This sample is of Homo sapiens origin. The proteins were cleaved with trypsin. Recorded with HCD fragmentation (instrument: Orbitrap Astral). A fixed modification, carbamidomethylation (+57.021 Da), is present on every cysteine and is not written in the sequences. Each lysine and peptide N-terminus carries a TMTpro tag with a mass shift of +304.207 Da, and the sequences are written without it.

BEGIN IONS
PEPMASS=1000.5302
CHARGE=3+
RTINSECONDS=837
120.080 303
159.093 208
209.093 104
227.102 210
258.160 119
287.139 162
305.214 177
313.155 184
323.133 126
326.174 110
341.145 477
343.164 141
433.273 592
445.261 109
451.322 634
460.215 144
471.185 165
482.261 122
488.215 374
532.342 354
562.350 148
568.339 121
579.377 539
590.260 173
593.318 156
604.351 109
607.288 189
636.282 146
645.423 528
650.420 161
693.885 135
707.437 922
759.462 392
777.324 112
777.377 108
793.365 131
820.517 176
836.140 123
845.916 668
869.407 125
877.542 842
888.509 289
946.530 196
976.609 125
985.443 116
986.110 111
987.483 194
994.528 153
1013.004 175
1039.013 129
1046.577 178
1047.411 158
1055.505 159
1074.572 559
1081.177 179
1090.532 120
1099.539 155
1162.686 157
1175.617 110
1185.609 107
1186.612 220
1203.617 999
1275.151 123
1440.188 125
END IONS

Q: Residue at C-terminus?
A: K (lysine).

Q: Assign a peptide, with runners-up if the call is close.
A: QVINEGEEPENFFWVGIGAQK - 99%

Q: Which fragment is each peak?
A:
imm F 120.08
imm W 159.09
internal EP-H2O 209.09
internal EP 227.10
tag ion 305.21
internal PEN-H2O 323.13
internal PEN 341.15
b1 433.27
y1 451.32
internal PENF 488.22
b2 532.34
y2-NH3 562.35
y2 579.38
b3 645.42
y3 650.42
y4 707.44
b4 759.46
y5 820.52
y6 877.54
b5 888.51
y7 976.61
parent-H2O^3 994.53
a7 1046.58
b7 1074.57
y8 1162.69
a8 1175.62
b8-H2O 1185.61
b8 1203.62
y20-H2O^2 1275.15

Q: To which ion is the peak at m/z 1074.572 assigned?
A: m/z 1074.572 represents b7, namely the first 7 residues (QVINEGE), charge 1+.

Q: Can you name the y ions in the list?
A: y1, y2, y3, y4, y5, y6, y7 and y8.